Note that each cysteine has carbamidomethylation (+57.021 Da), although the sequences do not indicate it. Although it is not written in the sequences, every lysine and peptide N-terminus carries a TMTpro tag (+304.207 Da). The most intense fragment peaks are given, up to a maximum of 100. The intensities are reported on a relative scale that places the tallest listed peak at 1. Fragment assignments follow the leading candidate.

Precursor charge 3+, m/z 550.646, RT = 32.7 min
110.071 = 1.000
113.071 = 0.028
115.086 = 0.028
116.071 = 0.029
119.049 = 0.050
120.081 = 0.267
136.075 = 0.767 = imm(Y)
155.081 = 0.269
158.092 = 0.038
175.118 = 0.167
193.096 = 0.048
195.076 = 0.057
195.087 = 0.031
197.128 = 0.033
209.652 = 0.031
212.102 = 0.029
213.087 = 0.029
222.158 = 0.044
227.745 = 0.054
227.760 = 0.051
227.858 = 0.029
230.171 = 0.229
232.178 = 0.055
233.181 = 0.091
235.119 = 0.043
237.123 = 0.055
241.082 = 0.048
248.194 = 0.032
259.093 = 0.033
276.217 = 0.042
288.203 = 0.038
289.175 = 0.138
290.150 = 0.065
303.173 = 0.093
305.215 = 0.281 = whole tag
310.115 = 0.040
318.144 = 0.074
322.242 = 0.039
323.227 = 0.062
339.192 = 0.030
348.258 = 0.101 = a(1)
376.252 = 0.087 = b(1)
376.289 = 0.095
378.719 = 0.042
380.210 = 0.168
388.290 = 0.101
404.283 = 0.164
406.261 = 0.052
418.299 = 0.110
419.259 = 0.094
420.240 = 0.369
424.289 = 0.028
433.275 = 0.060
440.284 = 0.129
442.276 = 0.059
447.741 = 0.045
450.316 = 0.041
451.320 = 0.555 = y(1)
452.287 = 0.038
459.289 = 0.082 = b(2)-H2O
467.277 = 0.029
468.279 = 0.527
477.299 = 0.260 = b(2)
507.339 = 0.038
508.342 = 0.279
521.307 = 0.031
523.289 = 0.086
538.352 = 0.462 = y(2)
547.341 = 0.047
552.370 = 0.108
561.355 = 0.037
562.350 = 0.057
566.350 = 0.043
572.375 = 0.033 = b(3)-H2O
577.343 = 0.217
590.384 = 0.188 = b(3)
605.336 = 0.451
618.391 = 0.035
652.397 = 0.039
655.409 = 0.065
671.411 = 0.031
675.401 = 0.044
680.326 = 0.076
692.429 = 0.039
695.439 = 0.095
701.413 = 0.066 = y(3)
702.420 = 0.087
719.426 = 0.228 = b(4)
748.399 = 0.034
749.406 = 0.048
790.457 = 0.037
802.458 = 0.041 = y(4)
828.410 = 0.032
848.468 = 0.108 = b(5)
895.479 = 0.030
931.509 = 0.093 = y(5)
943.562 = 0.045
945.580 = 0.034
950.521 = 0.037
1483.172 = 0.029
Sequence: ATIEETYSK (confidence 99%)
Modifications: only the fixed ones | Formula: C61[13C]14H122N12[15N]4O24 | Calculated monoisotopic mass: 1648.9169 Da | Explained intensity: 30% | Bond coverage: 8 of 8 | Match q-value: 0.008 | From protein: F-BAR domain only protein 1 (FCHO1, O14526) | Species: Homo sapiens | Observed mass: 1648.916 Da | Order taken from the database: none

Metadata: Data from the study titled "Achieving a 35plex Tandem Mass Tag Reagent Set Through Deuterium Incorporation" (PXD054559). The biological source of the sample is Homo sapiens. Recorded for this sample: material: cells. Digested with trypsin. How were the ions fragmented? By HCD.